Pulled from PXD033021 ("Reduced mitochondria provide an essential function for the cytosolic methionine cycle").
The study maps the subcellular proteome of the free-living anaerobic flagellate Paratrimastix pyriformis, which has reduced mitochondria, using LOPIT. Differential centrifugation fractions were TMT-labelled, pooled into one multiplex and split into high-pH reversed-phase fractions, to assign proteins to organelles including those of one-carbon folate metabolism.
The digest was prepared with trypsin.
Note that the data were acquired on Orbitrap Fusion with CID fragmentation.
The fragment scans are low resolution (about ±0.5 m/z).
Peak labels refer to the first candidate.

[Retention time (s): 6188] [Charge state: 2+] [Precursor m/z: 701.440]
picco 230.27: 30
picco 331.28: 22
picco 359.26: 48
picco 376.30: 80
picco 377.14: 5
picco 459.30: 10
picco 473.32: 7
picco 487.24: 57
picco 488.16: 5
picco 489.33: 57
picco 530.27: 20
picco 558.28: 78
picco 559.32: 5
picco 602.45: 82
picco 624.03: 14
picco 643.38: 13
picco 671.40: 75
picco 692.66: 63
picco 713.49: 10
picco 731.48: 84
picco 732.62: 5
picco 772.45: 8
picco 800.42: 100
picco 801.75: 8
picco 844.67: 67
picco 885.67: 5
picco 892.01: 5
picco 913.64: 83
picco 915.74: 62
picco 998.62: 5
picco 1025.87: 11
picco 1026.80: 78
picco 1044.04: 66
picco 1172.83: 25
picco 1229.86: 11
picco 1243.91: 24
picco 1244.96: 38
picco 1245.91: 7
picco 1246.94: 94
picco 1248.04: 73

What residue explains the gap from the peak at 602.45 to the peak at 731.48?
The match is glutamate (E): gap 129.03, residue mass 129.04.

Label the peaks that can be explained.
376.30 y1, 489.33 y2, 602.45 y3, 731.48 y4, 844.67 y5, 915.74 y6, 359.26 b1, 487.24 b2, 558.28 b3, 671.40 b4, 800.42 b5, 913.64 b6, 713.49 y4-H2O, 331.28 a1, 459.30 a2, 530.27 a3, 643.38 a4, 772.45 a5, 885.67 a6, 998.62 a7, 692.66 parent-H2O++, 377.14 y1 iso1, 488.16 b2 iso1, 559.32 b3 iso1, 732.62 y4 iso1

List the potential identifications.
(tmt)-EQAIELLK(tmt)
Chance of being right: 0.99
Not ruled out: n/a